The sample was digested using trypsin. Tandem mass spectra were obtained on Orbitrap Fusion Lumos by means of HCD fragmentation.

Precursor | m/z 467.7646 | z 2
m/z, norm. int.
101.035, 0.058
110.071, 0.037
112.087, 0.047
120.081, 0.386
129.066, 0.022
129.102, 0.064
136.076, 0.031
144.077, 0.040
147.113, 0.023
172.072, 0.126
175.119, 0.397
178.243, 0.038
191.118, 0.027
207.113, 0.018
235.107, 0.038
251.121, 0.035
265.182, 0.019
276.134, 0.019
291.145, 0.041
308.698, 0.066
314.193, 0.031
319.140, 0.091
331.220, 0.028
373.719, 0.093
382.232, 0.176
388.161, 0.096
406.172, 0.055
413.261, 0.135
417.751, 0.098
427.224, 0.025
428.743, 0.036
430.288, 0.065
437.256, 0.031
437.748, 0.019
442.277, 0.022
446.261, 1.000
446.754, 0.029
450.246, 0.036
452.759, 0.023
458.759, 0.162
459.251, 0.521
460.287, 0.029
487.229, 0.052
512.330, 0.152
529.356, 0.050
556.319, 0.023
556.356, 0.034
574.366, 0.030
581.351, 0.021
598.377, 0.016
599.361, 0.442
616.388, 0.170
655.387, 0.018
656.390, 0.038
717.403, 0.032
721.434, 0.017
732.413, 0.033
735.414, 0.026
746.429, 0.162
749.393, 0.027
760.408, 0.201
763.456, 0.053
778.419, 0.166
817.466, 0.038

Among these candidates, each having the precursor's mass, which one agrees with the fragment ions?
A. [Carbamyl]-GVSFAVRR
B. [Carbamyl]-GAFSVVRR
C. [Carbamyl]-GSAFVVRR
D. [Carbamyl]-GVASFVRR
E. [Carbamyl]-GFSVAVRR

Option B: [Carbamyl]-GAFSVVRR. Count of matched b and y ions: 7 for A, 15 for B, 9 for C, 7 for D and 6 for E.

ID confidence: 90%
Peaks accounted for:
* 101.035 = b(1)
* 112.087 = imm. R-NH3
* 120.081 = imm. F
* 144.077 = a(2)
* 172.072 = b(2)
* 175.119 = y(1)
* 207.113 = FS-CO internal
* 235.107 = FS internal
* 265.182 = y(4)++
* 291.145 = a(3)
* 308.698 = y(5)++
* 314.193 = y(2)-NH3
* 319.140 = b(3)
* 331.220 = y(2)
* 373.719 = y(6)-NH3++
* 382.232 = y(6)++
* 388.161 = b(4)-H2O
* 406.172 = b(4)
* 413.261 = y(3)-NH3
* 417.751 = y(7)++
* 430.288 = y(3)
* 442.277 = SVVR internal
* 458.759 = parent-H2O++
* 459.251 = parent-NH3++
* 487.229 = b(5)-H2O
* 512.330 = y(4)-NH3
* 529.356 = y(4)
* 598.377 = y(5)-H2O
* 599.361 = y(5)-NH3
* 616.388 = y(5)
* 732.413 = a(7)
* 746.429 = y(6)-NH3
* 760.408 = b(7)
* 763.456 = y(6)
* 817.466 = y(7)-NH3